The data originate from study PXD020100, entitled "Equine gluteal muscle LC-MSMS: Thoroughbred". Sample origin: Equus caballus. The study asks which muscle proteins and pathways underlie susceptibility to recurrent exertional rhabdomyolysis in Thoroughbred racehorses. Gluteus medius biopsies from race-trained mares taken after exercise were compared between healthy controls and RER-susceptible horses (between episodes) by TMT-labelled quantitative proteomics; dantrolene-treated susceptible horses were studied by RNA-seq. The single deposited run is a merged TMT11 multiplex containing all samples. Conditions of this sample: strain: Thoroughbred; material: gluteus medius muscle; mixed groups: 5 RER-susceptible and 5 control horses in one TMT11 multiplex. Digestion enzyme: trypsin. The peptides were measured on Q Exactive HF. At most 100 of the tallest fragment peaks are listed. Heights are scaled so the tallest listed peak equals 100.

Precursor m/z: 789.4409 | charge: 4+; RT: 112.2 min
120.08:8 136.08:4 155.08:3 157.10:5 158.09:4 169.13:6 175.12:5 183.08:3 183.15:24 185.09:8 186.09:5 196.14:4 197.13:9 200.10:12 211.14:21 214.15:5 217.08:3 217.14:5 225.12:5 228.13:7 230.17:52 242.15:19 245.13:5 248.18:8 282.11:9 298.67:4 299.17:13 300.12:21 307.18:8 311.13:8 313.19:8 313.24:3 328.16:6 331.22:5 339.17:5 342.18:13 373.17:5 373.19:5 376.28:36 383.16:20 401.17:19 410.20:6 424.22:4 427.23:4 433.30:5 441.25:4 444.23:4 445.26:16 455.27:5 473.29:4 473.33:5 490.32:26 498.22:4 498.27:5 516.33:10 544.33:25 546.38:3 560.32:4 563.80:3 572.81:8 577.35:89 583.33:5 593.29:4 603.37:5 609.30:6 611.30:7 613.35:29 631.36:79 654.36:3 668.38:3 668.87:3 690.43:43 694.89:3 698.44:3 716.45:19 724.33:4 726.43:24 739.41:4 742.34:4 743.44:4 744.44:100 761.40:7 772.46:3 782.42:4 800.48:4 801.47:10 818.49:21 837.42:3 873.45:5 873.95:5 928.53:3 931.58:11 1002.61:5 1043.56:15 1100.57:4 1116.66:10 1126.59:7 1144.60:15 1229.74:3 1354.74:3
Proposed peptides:
* [+229.1629]-TNVSIPSDTPIMLQAQINALQISNK[+229.1629]	0.99
PTMs: a TMT 6/10/11-plex tag on the N-terminus and a TMT 6/10/11-plex tag on K25
Elemental formula: C132[13C]8H238N34[15N]2O43S
Precursor mass error: -4.1 ppm
Share of listed intensity explained: 81%
Backbone bonds with an ion: 18 of 24
Protein: Nebulin (NEB, F6U1P4)
Residues: 4186-4210
Observed mass: 3153.734 Da
Order taken from the database: P6-S7, P10-I11, M12-Q16
Ion assignments: int PS-CO at 157.10 | int NA-CO at 158.09 | int IP-CO at 183.15 | int PS at 185.09 | int NA at 186.09 | int QA at 200.10 | int IP at 211.14 | int LQ-CO at 214.15 | int DT at 217.08 | int IM-CO at 217.14 | int IN at 228.13 | cleaved tag at 230.17 | int LQ at 242.15 | int IM at 245.13 | int PSD-H2O at 282.11 | int INA at 299.17 | int PSD at 300.12 | int LQA at 313.19 | int QAQ at 328.16 | b1+ at 331.22 | int PIM at 342.18 | int MLQ at 373.19 | y1+ at 376.28 | int PSDT at 401.17 | int AQIN at 427.23 | int LQAQ at 441.25 | int MLQA at 444.23 | b2+ at 445.26 | int PIML at 455.27 | y2-NH3+ at 473.29 | y2+ at 490.32 | int PSDTP at 498.22 | a3+ at 516.33 | b3+ at 544.33 | y3-NH3+ at 560.32 | y3+ at 577.35 | int PIMLQ at 583.33 | a4+ at 603.37 | int PSDTPI at 611.30 | b4-H2O+ at 613.35 | b4+ at 631.36 | int PIMLQA at 654.36 | y4+ at 690.43 | a5+ at 716.45 | b5-H2O+ at 726.43 | b5+ at 744.44 | y5-H2O+ at 800.48 | y5-NH3+ at 801.47 | y5+ at 818.49 | b7+ at 928.53 | y6+ at 931.58 | y7+ at 1002.61 | b8+ at 1043.56 | y8+ at 1116.66 | b9-H2O+ at 1126.59 | b9+ at 1144.60 | y9+ at 1229.74 | b11+ at 1354.74